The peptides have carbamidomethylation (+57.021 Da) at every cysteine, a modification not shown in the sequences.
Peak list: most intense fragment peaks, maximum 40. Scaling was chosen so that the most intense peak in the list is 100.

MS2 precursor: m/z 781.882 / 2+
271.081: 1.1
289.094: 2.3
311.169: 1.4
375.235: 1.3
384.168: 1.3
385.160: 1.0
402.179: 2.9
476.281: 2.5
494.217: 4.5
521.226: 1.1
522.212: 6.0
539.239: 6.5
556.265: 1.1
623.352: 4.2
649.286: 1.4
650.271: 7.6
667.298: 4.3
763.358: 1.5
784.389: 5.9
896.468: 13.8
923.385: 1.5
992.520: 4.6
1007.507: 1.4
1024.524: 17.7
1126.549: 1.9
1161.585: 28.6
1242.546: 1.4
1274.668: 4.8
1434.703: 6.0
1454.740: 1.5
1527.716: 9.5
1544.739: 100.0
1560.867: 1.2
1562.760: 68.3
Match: QCIHQLCFTSLR, 99%
Protein match: Microfibrillar-associated protein 5 (MFAP5, Q13361) | Residues: 103-114 | Neutral mass: 1561.749 Da | Order not fixed by the main ion series: L6-C7, S10-R12
Peak annotations: 375.235 y3, 476.281 y4, 623.352 y5, 896.468 y7, 1024.524 y8, 1161.585 y9, 1274.668 y10, 1434.703 y11, 289.094 b2, 402.179 b3, 539.239 b4, 667.298 b5, 1007.507 y8-NH3, 384.168 b3-H2O, 521.226 b4-H2O, 522.212 b4-NH3, 649.286 b5-H2O, 650.271 b5-NH3, 763.358 b6-NH3, 923.385 b7-NH3, 1562.760 p

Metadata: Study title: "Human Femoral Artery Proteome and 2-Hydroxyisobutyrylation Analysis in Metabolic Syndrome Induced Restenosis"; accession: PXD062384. Derived from Homo sapiens. The proteins were cleaved with trypsin. Spectra from timsTOF Pro. Fragment m/z values are singly charged equivalents where a charge could be assigned, and as recorded otherwise.